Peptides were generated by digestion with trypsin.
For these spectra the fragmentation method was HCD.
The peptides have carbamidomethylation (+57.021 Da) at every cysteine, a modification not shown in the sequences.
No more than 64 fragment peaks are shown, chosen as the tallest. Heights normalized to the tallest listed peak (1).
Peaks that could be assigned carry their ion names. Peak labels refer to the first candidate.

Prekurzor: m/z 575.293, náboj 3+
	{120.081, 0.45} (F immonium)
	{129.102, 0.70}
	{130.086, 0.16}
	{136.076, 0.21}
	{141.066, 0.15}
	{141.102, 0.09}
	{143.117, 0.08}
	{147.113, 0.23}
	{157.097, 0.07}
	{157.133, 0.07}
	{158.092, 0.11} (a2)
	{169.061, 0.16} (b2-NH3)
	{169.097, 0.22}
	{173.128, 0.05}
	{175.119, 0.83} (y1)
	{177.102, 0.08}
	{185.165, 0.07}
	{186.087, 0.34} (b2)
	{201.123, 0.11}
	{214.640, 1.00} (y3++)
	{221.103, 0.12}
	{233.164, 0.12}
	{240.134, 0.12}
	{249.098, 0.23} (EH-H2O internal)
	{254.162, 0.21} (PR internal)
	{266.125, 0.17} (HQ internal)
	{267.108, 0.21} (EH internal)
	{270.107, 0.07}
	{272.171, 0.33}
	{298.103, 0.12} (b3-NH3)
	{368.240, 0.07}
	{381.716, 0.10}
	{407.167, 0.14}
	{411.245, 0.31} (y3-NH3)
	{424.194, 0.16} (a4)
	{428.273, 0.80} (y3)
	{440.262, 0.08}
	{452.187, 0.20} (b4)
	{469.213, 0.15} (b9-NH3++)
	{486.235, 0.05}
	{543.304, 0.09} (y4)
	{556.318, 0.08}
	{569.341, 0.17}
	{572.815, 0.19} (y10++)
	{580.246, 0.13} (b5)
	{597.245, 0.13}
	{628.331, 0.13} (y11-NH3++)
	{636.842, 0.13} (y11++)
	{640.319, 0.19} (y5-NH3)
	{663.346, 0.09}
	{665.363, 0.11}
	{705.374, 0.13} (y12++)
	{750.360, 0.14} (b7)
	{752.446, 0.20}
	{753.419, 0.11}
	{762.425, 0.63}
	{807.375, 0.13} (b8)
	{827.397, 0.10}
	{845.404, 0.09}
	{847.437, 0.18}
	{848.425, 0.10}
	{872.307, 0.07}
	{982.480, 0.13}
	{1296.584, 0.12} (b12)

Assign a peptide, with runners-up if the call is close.
ANEHQGIGFLNDPRR
Assignment confidence: confident
Next best: n/a